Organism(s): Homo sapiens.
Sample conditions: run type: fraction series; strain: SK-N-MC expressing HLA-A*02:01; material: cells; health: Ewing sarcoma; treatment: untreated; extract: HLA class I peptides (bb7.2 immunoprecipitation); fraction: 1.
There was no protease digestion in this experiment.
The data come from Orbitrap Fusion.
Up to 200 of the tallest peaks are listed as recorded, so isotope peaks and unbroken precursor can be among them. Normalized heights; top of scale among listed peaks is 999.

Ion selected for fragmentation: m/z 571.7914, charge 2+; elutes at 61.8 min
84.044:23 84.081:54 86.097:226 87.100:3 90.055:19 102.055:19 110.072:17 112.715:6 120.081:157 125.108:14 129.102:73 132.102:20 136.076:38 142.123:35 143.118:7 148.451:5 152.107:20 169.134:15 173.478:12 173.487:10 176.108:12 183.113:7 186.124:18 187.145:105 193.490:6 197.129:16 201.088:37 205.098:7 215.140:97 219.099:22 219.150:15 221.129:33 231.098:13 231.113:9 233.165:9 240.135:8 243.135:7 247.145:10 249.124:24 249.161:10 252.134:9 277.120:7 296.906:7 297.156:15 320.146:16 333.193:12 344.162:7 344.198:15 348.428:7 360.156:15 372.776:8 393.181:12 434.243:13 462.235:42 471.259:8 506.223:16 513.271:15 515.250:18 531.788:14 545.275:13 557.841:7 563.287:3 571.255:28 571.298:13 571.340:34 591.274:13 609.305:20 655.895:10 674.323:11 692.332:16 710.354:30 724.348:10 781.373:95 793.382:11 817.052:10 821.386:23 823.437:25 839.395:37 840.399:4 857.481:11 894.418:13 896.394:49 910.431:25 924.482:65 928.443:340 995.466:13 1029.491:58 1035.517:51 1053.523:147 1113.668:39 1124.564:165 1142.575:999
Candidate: LTFGKEFTEA [very strong, 99%]
Mods: none
Elemental formula: C53H79N11O17
Theoretical neutral mass: 1141.5655 Da
Error: +2.4 ppm
Intensity explained: 73%
Bonds covered: 7 of 9
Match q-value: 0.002
Source protein: Prohibitin 1 (PHB1, P35232)
Protein positions: 173-182
Species: Homo sapiens
Peak annotations:
90.06 y1
219.10 y2
320.15 y3
724.35 y6
781.37 y7
928.44 y8
1029.49 y9
515.25 y9(2+)
215.14 b2
823.44 b7
924.48 b8
1053.52 b9
201.09 y2-H2O
910.43 y8-H2O
197.13 b2-H2O
344.20 b3-H2O
1035.52 b9-H2O
187.15 a2
1142.58 p
186.12 int(GK)
205.10 int(FG)
221.13 int(TF-CO)
231.10 int(TE)
231.11 int(TF-H2O)
249.12 int(TF)
277.12 int(EF)
333.19 int(FGK)
434.24 int(TFGK)
462.24 int(FGKE)
84.04 Imm-E-H2O
84.08 Imm-K-NH3
86.10 Imm-L/I
102.06 Imm-E
120.08 Imm-F
87.10 Imm-L/I M+1